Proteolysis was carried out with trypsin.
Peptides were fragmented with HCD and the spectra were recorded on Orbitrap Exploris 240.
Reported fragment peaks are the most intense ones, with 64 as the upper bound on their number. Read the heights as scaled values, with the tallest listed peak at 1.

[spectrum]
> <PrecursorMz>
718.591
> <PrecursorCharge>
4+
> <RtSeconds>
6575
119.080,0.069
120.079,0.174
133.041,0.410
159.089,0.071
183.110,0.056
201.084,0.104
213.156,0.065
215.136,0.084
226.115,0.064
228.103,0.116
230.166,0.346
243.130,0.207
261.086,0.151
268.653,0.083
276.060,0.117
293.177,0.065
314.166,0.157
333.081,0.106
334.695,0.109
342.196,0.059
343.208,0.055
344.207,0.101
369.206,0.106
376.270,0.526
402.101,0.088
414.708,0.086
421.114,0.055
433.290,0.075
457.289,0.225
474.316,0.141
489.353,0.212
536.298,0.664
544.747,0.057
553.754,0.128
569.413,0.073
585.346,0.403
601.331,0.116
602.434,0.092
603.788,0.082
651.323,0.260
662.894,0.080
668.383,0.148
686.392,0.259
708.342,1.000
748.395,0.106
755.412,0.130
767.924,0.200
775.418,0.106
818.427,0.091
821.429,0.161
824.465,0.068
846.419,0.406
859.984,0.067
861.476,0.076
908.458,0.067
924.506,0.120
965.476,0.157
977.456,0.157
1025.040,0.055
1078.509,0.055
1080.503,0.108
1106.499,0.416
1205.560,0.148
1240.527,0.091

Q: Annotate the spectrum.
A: 708.342 -> y4, 536.298 -> y2, 376.270 -> y1, 1106.499 -> b7, 133.041 -> immonium C(cam), 846.419 -> b5, 585.346 -> b3, 230.166 -> whole tag, 651.323 -> y3, 686.392 -> b4, 457.289 -> b2, 243.130 -> int LE, 821.429 -> y5, 314.166 -> int LEA, 965.476 -> y7, 977.456 -> b6, 261.086 -> int ME, 668.383 -> b4-H2O, 1205.560 -> b8, 276.060 -> int C[Carbamidomethyl]D, 1080.503 -> y8, 333.081 -> int C[Carbamidomethyl]DG, 201.084 -> int EA, 344.207 -> b1, 1240.527 -> y9, 818.427 -> a5, 215.136 -> int LE-CO, 268.653 -> y2^2, 908.458 -> y6, 213.156 -> int VL, 342.196 -> int EVL, 421.114 -> int C[Carbamidomethyl]ME, 1078.509 -> a7

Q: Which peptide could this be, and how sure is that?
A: {"[TMT6plex]-NLQTC[Carbamidomethyl]MEVLEALC[Carbamidomethyl]DGSLGDC[Carbamidomethyl]K[TMT6plex]": 0.99}

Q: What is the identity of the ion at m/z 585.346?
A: mz=585.346; ion=b3; description=the first 3 residues (NLQ), charge 1+

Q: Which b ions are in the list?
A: b1, b2, b3, b4, b5, b6, b7 and b8.